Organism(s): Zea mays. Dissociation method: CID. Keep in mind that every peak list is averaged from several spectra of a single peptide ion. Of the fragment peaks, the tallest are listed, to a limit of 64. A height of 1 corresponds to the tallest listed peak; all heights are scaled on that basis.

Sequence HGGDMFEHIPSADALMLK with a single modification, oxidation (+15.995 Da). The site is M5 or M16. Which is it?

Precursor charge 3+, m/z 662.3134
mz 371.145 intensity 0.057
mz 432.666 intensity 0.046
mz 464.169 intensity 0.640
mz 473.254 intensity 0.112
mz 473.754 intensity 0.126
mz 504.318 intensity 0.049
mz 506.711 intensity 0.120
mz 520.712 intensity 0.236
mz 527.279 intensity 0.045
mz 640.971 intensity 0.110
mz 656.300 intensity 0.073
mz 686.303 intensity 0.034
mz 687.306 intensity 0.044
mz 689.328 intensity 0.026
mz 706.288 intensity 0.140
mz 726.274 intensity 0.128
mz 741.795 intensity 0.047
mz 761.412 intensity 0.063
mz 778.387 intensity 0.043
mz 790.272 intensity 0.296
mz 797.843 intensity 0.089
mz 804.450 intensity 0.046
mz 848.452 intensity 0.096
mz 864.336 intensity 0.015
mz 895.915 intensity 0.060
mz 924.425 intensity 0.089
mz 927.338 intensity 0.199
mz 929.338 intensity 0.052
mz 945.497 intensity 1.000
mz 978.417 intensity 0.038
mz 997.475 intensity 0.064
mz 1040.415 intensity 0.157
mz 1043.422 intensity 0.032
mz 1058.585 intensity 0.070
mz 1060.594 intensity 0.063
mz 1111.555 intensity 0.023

HGGDM(+15.99)FEHIPSADALMLK, modified at M5. b8++ at 464.169, b7 at 790.272 and y9 at 945.497 can be matched with the modification on M5, but not with it on M16.

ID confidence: 99%
Marked peaks: 464.17 is b8++ | 473.25 is y9++ | 473.75 is y9++ 13C | 504.32 is y4 | 520.71 is b9++ | 640.97 is parent-CH4SO+++ | 656.30 is parent-H2O+++ | 726.27 is b7-CH4SO | 761.41 is y7 | 790.27 is b7 | 797.84 is b15++ | 848.45 is y8 | 895.92 is y16++ | 924.43 is y17++ | 927.34 is b8 | 945.50 is y9 | 1040.42 is b9 | 1058.59 is y10